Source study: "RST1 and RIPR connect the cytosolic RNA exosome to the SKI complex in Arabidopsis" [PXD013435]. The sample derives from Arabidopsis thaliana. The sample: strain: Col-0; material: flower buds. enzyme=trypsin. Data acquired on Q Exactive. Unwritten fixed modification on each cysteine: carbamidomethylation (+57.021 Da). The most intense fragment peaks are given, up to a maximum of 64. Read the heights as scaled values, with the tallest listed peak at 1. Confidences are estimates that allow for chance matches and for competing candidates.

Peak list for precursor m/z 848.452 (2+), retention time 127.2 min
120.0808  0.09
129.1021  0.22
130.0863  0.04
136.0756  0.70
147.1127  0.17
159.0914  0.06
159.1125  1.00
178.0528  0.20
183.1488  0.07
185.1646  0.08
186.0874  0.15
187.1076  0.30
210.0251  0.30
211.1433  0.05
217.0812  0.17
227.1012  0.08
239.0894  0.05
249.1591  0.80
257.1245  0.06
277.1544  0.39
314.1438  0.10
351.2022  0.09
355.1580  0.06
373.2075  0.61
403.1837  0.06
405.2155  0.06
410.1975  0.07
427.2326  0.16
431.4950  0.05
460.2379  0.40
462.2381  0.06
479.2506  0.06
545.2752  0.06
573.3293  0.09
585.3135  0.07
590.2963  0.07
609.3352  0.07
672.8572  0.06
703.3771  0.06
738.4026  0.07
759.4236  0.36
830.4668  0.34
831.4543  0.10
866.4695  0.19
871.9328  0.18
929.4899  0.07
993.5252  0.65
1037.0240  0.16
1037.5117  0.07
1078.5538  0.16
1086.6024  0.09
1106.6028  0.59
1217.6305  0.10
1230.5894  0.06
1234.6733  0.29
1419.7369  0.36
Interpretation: YLGQQLYASVLSPEK (0.99)
Theoretical neutral mass: 1694.8879 Da; Share of listed intensity explained: 75%; Cleavages seen: 10 of 14; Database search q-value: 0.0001; Neutral mass: 1694.889 Da
Identified fragments: 159.1125 [internal-SV-CO], 249.1591 [a2], 136.0756 [immonium Y], 993.5252 [y9], 373.2075 [y3], 1106.6028 [y10], 460.2379 [y4], 277.1544 [b2], 1419.7369 [y13], 759.4236 [y7], 830.4668 [y8], 187.1076 [internal-SV], 1234.6733 [y11], 129.1021 [y1-H2O], 147.1127 [y1], 427.2326 [internal-LGQQ], 186.0874 [internal-GQ], 1217.6305 [y11-NH3], 314.1438 [internal-GQQ], 573.3293 [y5], 227.1012 [internal-PE], 609.3352 [y11-NH3^2+], 590.2963 [b5], 672.8572 [y12-H2O^2+], 405.2155 [internal-QLY], 462.2381 [b4], 257.1245 [internal-QQ], 703.3771 [b6], 130.0863 [y1-NH3]